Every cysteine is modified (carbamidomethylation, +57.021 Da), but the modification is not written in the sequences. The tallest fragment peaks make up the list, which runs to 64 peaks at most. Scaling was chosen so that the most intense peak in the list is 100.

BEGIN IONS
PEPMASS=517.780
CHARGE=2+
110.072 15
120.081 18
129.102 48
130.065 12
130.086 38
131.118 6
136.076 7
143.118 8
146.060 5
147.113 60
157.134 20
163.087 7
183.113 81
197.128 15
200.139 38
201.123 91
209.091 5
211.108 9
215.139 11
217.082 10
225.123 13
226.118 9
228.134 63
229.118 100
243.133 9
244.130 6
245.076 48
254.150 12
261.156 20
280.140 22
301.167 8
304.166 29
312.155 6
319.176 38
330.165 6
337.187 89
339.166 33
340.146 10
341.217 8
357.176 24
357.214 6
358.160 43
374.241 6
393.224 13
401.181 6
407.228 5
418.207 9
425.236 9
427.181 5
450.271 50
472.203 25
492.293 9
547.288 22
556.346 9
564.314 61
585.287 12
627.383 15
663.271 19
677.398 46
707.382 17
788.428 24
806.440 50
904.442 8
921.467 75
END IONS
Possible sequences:
1) LDELNLW[+3.9949]K [fair, 80%]
2) LDELNIW[+3.9949]K [speculative, 5%]
Neutral mass: 1033.545 Da
Fragment annotation for the first candidate: {"129.10": "y1-H2O", "130.09": "y1-NH3", "147.11": "y1", "200.14": "LN-CO internal", "201.12": "a2", "211.11": "b2-H2O", "215.14": "EL-CO internal", "217.08": "DE-CO internal", "225.12": "EL-H2O internal", "228.13": "LN internal", "229.12": "b2", "243.13": "EL internal", "245.08": "DE internal", "304.17": "LW[+3.9949] internal", "319.18": "y2-H2O", "330.17": "a3", "337.19": "y2", "339.17": "ELN-H2O internal", "340.15": "b3-H2O", "341.22": "LNL internal", "357.18": "ELN internal", "358.16": "b3", "418.21": "NLW[+3.9949] internal", "450.27": "y3", "472.20": "DELN internal", "547.29": "y4-NH3", "564.31": "y4", "585.29": "b5", "677.40": "y5", "788.43": "y6-H2O", "806.44": "y6", "904.44": "y7-NH3", "921.47": "y7"}

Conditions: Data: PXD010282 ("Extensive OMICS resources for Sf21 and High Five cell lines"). Species in the dataset: Spodoptera frugiperda and Trichoplusia ni. enzyme=trypsin. Peaks come from MaxQuant's processed lists, in which most multiply charged fragments are given as 1+.